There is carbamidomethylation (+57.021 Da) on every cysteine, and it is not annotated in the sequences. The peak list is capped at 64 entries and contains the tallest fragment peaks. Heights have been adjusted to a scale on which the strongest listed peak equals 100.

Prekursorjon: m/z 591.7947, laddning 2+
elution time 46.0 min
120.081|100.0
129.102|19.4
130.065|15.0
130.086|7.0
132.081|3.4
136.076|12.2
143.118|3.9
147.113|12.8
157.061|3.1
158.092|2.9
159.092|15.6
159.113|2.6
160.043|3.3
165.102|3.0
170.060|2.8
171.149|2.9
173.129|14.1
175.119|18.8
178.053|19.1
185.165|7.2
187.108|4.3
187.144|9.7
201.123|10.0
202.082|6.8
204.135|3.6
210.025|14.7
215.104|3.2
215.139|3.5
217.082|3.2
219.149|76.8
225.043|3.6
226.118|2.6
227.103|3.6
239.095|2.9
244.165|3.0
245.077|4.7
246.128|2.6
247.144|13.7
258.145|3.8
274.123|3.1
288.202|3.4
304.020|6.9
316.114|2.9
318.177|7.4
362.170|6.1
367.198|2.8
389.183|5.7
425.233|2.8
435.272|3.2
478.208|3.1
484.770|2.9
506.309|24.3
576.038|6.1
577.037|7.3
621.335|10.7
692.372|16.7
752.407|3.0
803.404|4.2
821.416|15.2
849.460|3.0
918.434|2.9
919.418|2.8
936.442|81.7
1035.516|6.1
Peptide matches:
  FVDEADAFLR | 99%
Formula: C54H79N13O17 | Mass error: +2.7 ppm | Explained intensity: 60% | Bond coverage: 9 of 9 | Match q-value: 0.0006 | Cleavage: one end was not made by the enzyme | Stretches of unproven order: none
Matched peaks:
ion	m/z
y1+ +R	175.119
y2+ +L	288.202
y3+ +F	435.272
y4+ +A	506.309
y5+ +D	621.335
y6+ +A	692.372
y7+ +E	821.416
y8+ +D	936.442
y9+ +V	1035.516
b2+ +FV	247.144
b3+ +D	362.170
y1-NH3+	158.092
y7-H2O+	803.404
y8-H2O+	918.434
y8-NH3+	919.418
a2+	219.149
int(VD-CO)	187.108
int(VD)	215.104
int(DE-CO)	217.082
int(DE)	245.077
int(DEA)	316.114
F immonium	120.081

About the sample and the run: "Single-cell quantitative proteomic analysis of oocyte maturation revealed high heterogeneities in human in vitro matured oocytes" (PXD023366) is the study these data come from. This one is from Homo sapiens. Conditions of this sample: material: oocyte (single cell); time: germinal vesicle stage; treatment: none (immature). The proteins underwent trypsin digestion. For these measurements the instrument was Q Exactive HF and fragmentation was done by HCD.